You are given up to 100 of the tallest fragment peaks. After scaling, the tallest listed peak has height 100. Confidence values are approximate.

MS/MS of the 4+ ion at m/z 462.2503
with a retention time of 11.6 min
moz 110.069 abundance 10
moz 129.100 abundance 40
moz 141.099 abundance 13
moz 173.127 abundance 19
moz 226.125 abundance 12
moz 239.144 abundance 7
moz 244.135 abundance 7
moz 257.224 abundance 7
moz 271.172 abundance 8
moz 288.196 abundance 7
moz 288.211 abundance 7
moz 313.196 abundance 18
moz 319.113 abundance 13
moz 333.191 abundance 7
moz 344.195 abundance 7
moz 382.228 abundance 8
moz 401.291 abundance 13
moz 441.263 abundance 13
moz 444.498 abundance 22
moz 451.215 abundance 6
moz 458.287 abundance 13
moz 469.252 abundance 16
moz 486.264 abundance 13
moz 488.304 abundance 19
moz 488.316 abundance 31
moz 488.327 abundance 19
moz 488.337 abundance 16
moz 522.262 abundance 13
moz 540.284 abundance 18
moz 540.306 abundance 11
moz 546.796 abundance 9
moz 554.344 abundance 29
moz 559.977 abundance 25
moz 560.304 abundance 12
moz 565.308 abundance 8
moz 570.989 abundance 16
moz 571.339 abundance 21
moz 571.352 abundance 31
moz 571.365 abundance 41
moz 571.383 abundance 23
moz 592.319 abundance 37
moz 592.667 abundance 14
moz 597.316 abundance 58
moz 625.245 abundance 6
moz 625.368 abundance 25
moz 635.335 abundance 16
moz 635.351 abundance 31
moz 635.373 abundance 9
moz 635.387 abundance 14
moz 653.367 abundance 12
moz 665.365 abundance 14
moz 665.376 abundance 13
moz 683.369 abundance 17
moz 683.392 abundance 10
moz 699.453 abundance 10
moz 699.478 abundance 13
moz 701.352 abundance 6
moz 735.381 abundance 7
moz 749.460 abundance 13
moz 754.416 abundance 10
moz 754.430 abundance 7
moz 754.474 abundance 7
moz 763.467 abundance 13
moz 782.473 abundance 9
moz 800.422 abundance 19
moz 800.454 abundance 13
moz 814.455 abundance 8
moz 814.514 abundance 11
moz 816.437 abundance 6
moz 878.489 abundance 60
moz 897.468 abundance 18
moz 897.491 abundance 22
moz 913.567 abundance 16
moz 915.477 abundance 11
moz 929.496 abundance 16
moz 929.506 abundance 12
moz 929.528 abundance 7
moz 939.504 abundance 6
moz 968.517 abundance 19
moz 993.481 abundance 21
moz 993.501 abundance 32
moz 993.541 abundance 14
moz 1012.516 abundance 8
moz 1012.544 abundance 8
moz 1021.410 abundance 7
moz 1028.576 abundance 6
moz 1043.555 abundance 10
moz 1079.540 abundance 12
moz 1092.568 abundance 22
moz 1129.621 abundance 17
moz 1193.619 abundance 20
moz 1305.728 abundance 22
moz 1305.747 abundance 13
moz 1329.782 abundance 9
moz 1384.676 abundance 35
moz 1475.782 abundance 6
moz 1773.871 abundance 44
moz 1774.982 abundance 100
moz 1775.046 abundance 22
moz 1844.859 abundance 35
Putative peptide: APNRTITVDDKM(ox)SLRL
Match confidence: 99%
Also possible: nothing close
Modified residues: oxidation on M12
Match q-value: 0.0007
Protein match: Tyrosine-protein kinase JAK1 (JAK1, P23458)
Measured neutral mass: 1844.972 Da
Order not shown by the fragments: N3-T5, R15-L16
Annotation: 141.099 -> a2, 271.172 -> y2-NH3, 288.196 -> y2, 382.228 -> y6²⁺, 401.291 -> y3, 444.498 -> y15⁴⁺, 469.252 -> int PNRT, 488.316 -> y4, 522.262 -> b5-H2O, 540.284 -> b5, 546.796 -> y9²⁺, 559.977 -> y14³⁺, 560.304 -> y14³⁺+i, 565.308 -> y10-CH4SO²⁺, 571.352 -> y5-CH4SO, 592.319 -> y15³⁺, 597.316 -> y10²⁺, 625.368 -> a6, 635.351 -> y5, 635.373 -> b6-H2O, 653.367 -> b6, 683.392 -> int PNRTIT, 699.453 -> y6-CH4SO, 754.416 -> b7, 763.467 -> y6, 878.489 -> y7, 929.506 -> y8-CH4SO, 968.517 -> b9, 993.501 -> y8, 1028.576 -> y9-CH4SO, 1092.568 -> y9, 1129.621 -> y10-CH4SO, 1193.619 -> y10, 1774.982 -> y15

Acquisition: The sample originates from Homo sapiens. No protease step here; the peptides were measured undigested. Acquired on TripleTOF 5600.